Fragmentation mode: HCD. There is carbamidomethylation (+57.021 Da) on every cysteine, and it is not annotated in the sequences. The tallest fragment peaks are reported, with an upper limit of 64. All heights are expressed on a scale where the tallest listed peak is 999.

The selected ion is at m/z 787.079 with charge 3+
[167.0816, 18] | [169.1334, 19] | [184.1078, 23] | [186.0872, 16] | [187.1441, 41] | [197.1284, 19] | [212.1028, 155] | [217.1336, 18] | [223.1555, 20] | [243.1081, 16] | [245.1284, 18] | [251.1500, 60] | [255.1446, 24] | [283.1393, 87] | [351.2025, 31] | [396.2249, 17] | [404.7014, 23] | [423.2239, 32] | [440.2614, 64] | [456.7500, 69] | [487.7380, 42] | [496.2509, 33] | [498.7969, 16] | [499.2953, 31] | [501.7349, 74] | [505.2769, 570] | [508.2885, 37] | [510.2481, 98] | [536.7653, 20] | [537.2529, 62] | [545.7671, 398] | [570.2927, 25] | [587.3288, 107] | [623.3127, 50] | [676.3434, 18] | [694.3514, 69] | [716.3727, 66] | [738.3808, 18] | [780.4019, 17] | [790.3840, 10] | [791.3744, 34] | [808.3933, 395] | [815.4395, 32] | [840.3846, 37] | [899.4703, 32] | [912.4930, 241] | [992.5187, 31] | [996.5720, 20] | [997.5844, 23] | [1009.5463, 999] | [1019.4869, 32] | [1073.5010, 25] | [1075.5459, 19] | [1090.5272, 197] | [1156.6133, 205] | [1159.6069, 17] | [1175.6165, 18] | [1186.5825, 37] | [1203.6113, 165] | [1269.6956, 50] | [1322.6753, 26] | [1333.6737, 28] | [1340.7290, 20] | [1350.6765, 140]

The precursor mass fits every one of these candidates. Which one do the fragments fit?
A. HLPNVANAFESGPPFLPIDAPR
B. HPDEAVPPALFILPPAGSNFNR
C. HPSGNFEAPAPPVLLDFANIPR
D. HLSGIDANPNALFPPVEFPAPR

Best fit: D
Matched b and y ions per candidate: 1 for A, 0 for B, 1 for C and 23 for D.

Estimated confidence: 99%
Peak annotations: 169.1334: int. PV-CO, 184.1078: int. NP-CO, 186.0872: int. AN, 197.1284: int. PV, 212.1028: int. NP, 217.1336: int. FP-CO, 223.1555: a2, 245.1284: int. FP, 251.1500: b2, 255.1446: y2-NH3, 283.1393: int. ANP, 396.2249: int. PNAL, 404.7014: b8^2, 423.2239: int. PPVE, 440.2614: y4, 456.7500: y8^2, 501.7349: b10-NH3^2, 505.2769: y9^2, 508.2885: b5, 510.2481: b10^2, 536.7653: b11-H2O^2, 537.2529: b11-NH3^2, 545.7671: b11^2, 570.2927: int. PPVEF, 587.3288: y5, 623.3127: b6, 676.3434: b7-H2O, 694.3514: b7, 716.3727: y6, 780.4019: a8, 790.3840: b8-H2O, 791.3744: b8-NH3, 808.3933: b8, 815.4395: y7, 912.4930: y8, 992.5187: y9-NH3, 1009.5463: y9, 1019.4869: b10, 1073.5010: b11-NH3, 1090.5272: b11, 1156.6133: y10, 1175.6165: a12, 1186.5825: b12-NH3, 1203.6113: b12, 1269.6956: y11, 1322.6753: a13, 1340.7290: y12, 1350.6765: b13